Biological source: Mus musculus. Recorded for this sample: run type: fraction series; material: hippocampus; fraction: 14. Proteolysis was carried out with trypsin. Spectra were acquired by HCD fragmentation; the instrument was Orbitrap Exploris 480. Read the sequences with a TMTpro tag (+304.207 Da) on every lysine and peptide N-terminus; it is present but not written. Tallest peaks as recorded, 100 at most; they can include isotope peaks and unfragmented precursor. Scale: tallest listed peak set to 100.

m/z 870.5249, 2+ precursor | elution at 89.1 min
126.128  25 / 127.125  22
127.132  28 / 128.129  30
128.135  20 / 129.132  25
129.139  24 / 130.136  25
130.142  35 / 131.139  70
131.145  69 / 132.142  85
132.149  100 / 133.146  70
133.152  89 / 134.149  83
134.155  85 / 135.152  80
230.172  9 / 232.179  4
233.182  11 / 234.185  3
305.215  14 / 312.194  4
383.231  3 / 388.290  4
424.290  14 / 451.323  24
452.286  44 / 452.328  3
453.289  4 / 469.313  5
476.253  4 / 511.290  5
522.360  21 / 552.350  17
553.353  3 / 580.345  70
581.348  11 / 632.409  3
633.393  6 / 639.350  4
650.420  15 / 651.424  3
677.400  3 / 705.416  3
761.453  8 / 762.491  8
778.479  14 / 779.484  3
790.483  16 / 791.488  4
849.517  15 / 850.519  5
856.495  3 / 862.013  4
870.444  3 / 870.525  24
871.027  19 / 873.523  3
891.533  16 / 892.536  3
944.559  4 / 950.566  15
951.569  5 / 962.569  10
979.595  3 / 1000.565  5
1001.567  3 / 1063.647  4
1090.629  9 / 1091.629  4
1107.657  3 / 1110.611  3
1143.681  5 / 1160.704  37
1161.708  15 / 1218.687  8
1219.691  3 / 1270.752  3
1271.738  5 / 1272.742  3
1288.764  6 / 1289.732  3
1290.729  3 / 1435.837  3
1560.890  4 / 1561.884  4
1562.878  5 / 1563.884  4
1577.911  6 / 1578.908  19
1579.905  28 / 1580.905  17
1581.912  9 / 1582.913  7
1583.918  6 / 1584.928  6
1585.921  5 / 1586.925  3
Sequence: FQPLTAQQAK
Certainty: 99%
Mods: only the fixed ones
Elemental formula: C67[13C]14H132N16[15N]4O21
Precursor mass error: +7.2 ppm
Protein match: Cyclin-dependent kinase-like 5 (Cdkl5, Q3UTQ8)
Organism: Mus musculus
Residues the ladder does not order: none
Ion assignments: 126.128 tag reporter, 127.125 tag reporter, 127.132 tag reporter, 128.129 tag reporter, 128.135 tag reporter, 129.132 tag reporter, 129.139 tag reporter, 130.136 tag reporter, 130.142 tag reporter, 131.139 tag reporter, 131.145 tag reporter, 132.142 tag reporter, 132.149 tag reporter, 133.146 tag reporter, 133.152 tag reporter, 134.149 tag reporter, 134.155 tag reporter, 135.152 tag reporter, 305.215 cleaved tag, 312.194 internal-PLT, 383.231 internal-PLTA, 424.290 a1, 451.323 y1, 452.286 b1, 452.328 y1 M+1, 453.289 b1 M+1, 511.290 internal-PLTAQ, 522.360 y2, 552.350 a2, 553.353 a2 M+1, 580.345 b2, 581.348 b2 M+1, 632.409 y3-H2O, 633.393 y3-NH3, 639.350 internal-PLTAQQ, 650.420 y3, 651.424 y3 M+1, 677.400 b3, 761.453 y4-NH3, 762.491 a4, 778.479 y4, 779.484 y4 M+1, 790.483 b4, 791.488 b4 M+1, 849.517 y5, 850.519 y5 M+1, 862.013 precursor-NH3 2+, 870.525 precursor 2+, 871.027 precursor 2+ M+1, 873.523 b5-H2O, 891.533 b5, 892.536 b5 M+1, 944.559 b6-H2O, 950.566 y6, 951.569 y6 M+1, 962.569 b6, 1063.647 y7, 1090.629 b7, 1091.629 b7 M+1, 1143.681 y8-NH3, 1160.704 y8, 1161.708 y8 M+1, 1218.687 b8, 1219.691 b8 M+1, 1270.752 y9-H2O, 1271.738 y9-NH3, 1272.742 y9-NH3 M+1, 1288.764 y9, 1289.732 b9, 1290.729 b9 M+1